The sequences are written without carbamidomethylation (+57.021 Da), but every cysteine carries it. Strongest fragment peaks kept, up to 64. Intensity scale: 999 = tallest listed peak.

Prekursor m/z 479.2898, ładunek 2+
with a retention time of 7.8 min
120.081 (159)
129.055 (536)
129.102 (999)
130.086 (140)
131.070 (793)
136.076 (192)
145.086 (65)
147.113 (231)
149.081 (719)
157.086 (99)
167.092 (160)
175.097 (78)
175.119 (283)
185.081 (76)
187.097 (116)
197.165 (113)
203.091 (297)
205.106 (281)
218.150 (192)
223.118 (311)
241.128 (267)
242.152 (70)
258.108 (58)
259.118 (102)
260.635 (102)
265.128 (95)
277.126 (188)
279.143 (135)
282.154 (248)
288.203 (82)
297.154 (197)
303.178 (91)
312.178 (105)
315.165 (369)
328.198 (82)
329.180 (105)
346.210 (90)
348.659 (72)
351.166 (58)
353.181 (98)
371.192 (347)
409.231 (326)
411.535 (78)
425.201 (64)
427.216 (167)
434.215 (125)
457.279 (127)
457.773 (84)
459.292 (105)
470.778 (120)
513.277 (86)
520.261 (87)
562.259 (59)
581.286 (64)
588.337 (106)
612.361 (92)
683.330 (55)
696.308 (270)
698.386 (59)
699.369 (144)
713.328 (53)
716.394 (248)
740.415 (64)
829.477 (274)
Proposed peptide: KLQEIQAK [confident, 99%]
Formula: C42H76N12O13
Precursor mass error: -0.5 ppm
Matched intensity: 25%
Backbone bonds with an ion: 7 of 7
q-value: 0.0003
From protein: Taf7l2 (Taf7l2, Q3V063)
Taxon: Mus musculus
Precursor neutral mass: 956.565 Da
Order taken from the database: none
Fragment ions: y1-H2O at 129.102, y1-NH3 at 130.086, y1 at 147.113, y2 at 218.150, y3-H2O at 328.198, y3-NH3 at 329.180, y3 at 346.210, y4 at 459.292, p-NH3 2+ at 470.778, y5 at 588.337, y6-H2O at 698.386, y6-NH3 at 699.369, y6 at 716.394, y7 at 829.477

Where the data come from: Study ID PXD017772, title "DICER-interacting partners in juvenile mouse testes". Sample species: Mus musculus. Recorded for this sample: material: testis lysate; time: 17-18 days postpartum; treatment: anti-DICER immunoprecipitation; extract: immunoprecipitate, on-bead trypsin digest. Enzyme: trypsin. Tandem mass spectra were obtained on Q Exactive HF-X by means of HCD fragmentation.